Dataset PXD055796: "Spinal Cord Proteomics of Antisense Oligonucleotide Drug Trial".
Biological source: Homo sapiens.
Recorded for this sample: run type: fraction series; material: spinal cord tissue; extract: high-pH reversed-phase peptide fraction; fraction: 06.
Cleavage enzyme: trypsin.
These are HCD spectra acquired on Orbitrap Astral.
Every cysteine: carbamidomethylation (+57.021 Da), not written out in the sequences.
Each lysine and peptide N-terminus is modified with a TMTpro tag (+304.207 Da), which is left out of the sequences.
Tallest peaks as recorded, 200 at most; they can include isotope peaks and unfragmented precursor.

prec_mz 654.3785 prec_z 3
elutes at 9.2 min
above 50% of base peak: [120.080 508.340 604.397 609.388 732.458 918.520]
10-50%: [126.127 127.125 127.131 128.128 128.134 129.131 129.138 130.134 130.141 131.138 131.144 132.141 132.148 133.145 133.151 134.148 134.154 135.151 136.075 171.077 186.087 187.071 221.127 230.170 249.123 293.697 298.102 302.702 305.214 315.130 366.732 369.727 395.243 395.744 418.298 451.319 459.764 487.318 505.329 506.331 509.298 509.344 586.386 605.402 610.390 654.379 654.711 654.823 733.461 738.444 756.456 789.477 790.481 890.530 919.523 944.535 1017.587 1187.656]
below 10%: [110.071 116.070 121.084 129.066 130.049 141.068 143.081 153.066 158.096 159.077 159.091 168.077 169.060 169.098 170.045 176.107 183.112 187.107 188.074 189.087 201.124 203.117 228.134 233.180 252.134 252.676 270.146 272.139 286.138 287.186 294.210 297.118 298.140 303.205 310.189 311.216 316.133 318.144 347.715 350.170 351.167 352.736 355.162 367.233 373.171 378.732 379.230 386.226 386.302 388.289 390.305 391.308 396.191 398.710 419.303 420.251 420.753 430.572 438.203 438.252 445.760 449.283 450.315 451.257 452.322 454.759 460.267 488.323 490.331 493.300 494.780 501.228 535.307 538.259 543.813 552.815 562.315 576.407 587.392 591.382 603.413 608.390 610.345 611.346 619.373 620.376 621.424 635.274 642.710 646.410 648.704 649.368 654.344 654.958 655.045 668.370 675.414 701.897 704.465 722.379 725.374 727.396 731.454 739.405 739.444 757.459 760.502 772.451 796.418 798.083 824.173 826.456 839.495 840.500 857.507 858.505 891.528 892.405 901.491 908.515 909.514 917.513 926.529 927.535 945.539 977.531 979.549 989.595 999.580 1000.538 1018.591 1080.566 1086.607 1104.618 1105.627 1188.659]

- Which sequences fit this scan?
  LSVQGEVSTFTGK
Probability: 0.99
Competing matches: none found

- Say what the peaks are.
  imm. F (120.080), imm. F iso1 (121.084), reporter (126.127), reporter (127.125), reporter (127.131), reporter (128.128), reporter (128.134), reporter (129.131), reporter (129.138), reporter (130.134), reporter (130.141), reporter (131.138), reporter (131.144), reporter (132.141), reporter (132.148), reporter (133.145), reporter (133.151), reporter (134.148), reporter (134.154), reporter (135.151), internal TG (159.077), internal GE-H2O (169.060), internal SV-H2O (169.098), internal ST-H2O (171.077), internal QG (186.087), internal GE (187.071), internal SV (187.107), internal GE iso1 (188.074), internal ST (189.087), internal TF-CO (221.127), internal VQ (228.134), internal TF (249.123), internal GEV (286.138), internal QGE-H2O (297.118), tag ion (305.214), internal QGE (315.130), internal QGE iso1 (316.133), internal TFT (350.170), y4-H2O^2+ (369.727), internal GEVS (373.171), y4^2+ (378.732), y4^2+ iso1 (379.230), a1 (390.305), a1 iso1 (391.308), b1 (418.298), b1 iso1 (419.303), y5-H2O^2+ (420.251), y1 (451.319), y1 iso1 (452.322), b2-H2O (487.318), b2-H2O iso1 (488.323), y2-H2O (490.331), b2 (505.329), b2 iso1 (506.331), y2 (508.340), y2 iso1 (509.344), a3 (576.407), b3-H2O (586.386), b3-H2O iso1 (587.392), y3-H2O (591.382), b3 (604.397), b3 iso1 (605.402), y3 (609.388), y3 iso1 (610.390), parent-NH3^3+ (648.704), parent^3+ (654.379), parent^3+ iso1 (654.711), parent^3+ iso2 (655.045), a4 (704.465), b4 (732.458), b4 iso1 (733.461), y4-H2O (738.444), y4-H2O iso1 (739.444), y4 (756.456), y4 iso1 (757.459), b5-NH3 (772.451), b5 (789.477), b5 iso1 (790.481), y5-H2O (839.495), y5 (857.507), y5 iso1 (858.505), a6 (890.530), a6 iso1 (891.528), b6-NH3 (901.491), b6 (918.520), b6 iso1 (919.523), y6-H2O (926.529), y6-H2O iso1 (927.535), y6 (944.535), y6 iso1 (945.539), a7 (989.595), b7-H2O (999.580), b7 (1017.587), b7 iso1 (1018.591), b8-H2O (1086.607), b8 (1104.618), b8 iso1 (1105.627), b9-H2O (1187.656), b9-H2O iso1 (1188.659)

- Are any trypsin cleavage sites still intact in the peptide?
  It has none.